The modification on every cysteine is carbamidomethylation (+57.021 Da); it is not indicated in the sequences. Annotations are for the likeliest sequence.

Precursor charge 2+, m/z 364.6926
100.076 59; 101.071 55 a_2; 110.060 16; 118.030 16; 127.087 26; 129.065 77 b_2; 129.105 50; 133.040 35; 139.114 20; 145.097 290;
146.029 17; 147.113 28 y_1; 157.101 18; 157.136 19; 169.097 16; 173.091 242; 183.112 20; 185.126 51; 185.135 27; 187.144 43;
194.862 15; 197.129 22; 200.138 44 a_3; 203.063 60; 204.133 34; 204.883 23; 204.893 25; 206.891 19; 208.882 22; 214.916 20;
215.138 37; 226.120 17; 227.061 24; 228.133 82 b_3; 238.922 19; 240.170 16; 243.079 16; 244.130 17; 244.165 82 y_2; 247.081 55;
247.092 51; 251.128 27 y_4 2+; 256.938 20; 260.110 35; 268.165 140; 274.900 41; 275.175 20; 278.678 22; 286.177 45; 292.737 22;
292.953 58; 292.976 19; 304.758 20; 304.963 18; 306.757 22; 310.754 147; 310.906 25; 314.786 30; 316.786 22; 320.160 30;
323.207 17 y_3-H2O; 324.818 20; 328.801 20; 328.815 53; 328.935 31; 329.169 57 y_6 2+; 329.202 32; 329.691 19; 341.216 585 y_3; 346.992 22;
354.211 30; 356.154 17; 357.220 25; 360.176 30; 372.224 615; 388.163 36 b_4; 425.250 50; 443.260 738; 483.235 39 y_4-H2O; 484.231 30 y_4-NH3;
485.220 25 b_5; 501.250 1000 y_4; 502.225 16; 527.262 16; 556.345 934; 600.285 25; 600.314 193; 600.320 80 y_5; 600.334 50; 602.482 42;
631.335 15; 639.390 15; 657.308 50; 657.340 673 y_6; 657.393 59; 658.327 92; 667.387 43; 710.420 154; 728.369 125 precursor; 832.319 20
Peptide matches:
#1 AGVCPPK [0.90]
Chemical formula: C31H53N9O9S
Theoretical neutral mass: 727.3687 Da
Mass error: +2.7 ppm
Backbone bonds with an ion: 6 of 6
Source protein: Secretory leukocyte peptidase inhibitor (SLPI, A4K2P4)
Position in protein: 32-38
Species: Pan troglodytes

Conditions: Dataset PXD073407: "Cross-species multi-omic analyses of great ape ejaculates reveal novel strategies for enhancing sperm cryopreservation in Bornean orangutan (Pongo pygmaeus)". Species listed for the study: Pan troglodytes and Pongo pygmaeus. Experimental condition: material: seminal plasma. The protease used was trypsin. Instrument: Orbitrap Fusion.